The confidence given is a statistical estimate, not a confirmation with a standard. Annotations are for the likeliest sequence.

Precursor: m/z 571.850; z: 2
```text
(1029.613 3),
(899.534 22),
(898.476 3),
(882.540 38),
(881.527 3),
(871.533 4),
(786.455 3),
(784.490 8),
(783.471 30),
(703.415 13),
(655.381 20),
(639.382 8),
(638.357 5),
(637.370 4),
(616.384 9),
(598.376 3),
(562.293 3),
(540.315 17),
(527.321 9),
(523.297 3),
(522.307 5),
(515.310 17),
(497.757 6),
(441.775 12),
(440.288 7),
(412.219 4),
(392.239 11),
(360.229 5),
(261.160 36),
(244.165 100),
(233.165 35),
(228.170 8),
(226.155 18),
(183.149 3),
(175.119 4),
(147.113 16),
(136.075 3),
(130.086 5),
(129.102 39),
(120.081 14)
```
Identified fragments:
120.081: immonium F
129.102: y1-H2O
130.086: y1-NH3
147.113: y1
226.155: y2-H2O
228.170: internal-VK
233.165: a2
244.165: y2
261.160: b2
360.229: b3
392.239: y7++
412.219: internal-QSPV
440.288: y4
441.775: y8++
515.310: y9++
527.321: y5
598.376: b5-H2O
616.384: b5
637.370: y6-H2O
638.357: y6-NH3
655.381: y6
703.415: b6
783.471: y7
881.527: b8-H2O
882.540: y8
899.534: b8
1029.613: y9
Putative peptide: LFVKQSPVPK (confidence 99%)
Modifications: none
Chemical formula: C55H91N13O13
Explained intensity: 87%
Observed mass: 1141.685 Da
Residues whose order the peaks leave open: P7-V8

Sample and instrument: Fragmentation = HCD. Source: synthetic peptides.